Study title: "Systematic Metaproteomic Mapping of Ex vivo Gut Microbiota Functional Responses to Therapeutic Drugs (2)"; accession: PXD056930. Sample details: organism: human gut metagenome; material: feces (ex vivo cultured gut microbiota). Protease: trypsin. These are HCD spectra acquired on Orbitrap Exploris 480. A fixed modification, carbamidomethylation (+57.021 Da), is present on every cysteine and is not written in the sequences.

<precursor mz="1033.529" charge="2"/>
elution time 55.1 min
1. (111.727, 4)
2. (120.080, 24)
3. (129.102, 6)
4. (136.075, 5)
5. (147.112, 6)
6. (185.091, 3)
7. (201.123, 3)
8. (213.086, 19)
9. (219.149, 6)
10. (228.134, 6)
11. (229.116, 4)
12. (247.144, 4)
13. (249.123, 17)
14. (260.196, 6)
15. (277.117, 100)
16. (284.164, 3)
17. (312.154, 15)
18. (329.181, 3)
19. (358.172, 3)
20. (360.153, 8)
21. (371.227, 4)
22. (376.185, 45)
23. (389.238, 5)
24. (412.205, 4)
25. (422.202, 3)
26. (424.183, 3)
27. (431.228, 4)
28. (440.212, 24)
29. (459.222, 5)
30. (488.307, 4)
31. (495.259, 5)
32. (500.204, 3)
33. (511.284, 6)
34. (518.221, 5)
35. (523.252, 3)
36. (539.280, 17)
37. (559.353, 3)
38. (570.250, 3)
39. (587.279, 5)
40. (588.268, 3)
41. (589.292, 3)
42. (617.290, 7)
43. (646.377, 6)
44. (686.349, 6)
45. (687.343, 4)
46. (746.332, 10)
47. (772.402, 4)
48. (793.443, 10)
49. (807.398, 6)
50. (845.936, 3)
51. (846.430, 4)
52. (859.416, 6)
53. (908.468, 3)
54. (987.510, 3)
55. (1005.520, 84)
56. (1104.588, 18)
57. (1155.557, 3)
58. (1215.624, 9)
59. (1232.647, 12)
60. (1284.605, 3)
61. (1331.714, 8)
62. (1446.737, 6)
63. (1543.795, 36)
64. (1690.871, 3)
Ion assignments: {"y1+ +K": 147.112, "y2+ +L": 260.196, "y3+ +E": 389.238, "y4+ +V": 488.307, "y6+ +SA": 646.377, "y7+ +F": 793.443, "y8+ +D": 908.468, "y9+ +P": 1005.520, "y10+ +V": 1104.588, "y11+ +Q": 1232.647, "y12+ +V": 1331.714, "y13+ +D": 1446.737, "y14+ +P": 1543.795, "y14++": 772.402, "y15+ +F": 1690.871, "y15++": 845.936, "b2+ +FE": 277.117, "b3+ +V": 376.185, "b4+ +F": 523.252, "y1-H2O+": 129.102, "y3-H2O+": 371.227, "y9-H2O+": 987.510, "y11-NH3+": 1215.624, "b3-H2O+": 358.172, "a2+": 249.123, "a4+": 495.259, "internal PD-CO": 185.091, "internal EV-CO": 201.123, "internal PD": 213.086, "internal VF-CO": 219.149, "internal VQ": 228.134, "internal EV": 229.116, "internal VF": 247.144, "internal PDV": 312.154, "internal FPD": 360.153, "internal PDVQ": 440.212, "internal VFPD": 459.222, "internal PDFSA": 518.221, "internal PDVQV": 539.280, "internal PDFSAV": 617.290, "immonium F": 120.080}
Ranked matches: {"FEVFPDVQVPDFSAVELK": "99%"}
Modifications: none
Monoisotopic mass: 2065.0408 Da
Intensity explained: 86%
Bonds covered: 15 of 17
Precursor neutral mass: 2065.043 Da